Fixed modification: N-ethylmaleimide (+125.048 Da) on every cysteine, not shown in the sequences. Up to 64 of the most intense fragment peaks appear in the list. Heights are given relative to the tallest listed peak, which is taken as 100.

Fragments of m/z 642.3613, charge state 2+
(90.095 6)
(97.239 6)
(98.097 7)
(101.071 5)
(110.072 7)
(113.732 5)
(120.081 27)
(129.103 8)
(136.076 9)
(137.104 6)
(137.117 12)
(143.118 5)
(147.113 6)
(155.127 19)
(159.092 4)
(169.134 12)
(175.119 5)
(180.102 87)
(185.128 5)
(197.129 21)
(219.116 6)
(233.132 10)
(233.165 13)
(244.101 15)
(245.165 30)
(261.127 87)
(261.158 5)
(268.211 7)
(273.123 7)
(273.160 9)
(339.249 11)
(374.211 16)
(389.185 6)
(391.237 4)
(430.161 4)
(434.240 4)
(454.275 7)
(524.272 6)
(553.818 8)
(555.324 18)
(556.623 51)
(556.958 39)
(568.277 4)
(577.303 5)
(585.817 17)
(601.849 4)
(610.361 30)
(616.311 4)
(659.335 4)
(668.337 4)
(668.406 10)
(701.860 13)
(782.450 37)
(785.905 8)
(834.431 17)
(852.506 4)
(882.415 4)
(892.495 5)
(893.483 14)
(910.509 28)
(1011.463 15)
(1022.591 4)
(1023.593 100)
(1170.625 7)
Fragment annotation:
155.127 → y1 +K(+8)
268.211 → y2 +L
339.249 → y3 +A
454.275 → y4 +D
555.324 → y5 +T
668.406 → y6 +L
782.450 → y7 +N
910.509 → y8 +Q
1023.593 → y9 +L
1170.625 → y10 +M(ox)
585.817 → y10++
261.127 → b2 +IM(ox)
374.211 → b3 +L
616.311 → b5 +QN
137.117 → y1-H2O
892.495 → y8-H2O
893.483 → y8-NH3
553.818 → y10-CH4SO++
577.303 → y10-NH3++
197.129 → b2-CH4SO
233.132 → a2
610.361 → prec-CH4SO++
185.128 → int(AL)
389.185 → int(M(ox)LQ)
101.071 → immonium Q
Matches:
#1 IM(ox)LQNLTDALK(+8) (confidence 99%)
Modifications: oxidation on M2 and a heavy SILAC label on K11; Molecular formula: C49[13C]6H98N12[15N]2O18S; Error: +2.7 ppm; Share of listed intensity explained: 51%; Order not shown by the fragments: none

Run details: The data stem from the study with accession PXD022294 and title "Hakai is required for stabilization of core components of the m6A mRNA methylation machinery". In terms of species, the sample is from Drosophila melanogaster. Conditions of this sample: strain: S2R+; material: cells; silac mix: Hakai knockdown (heavy) vs lacZ control knockdown (light), forward. Proteolysis was carried out with trypsin. The peptide ions were fragmented by HCD; the mass spectrometer was Q Exactive Plus.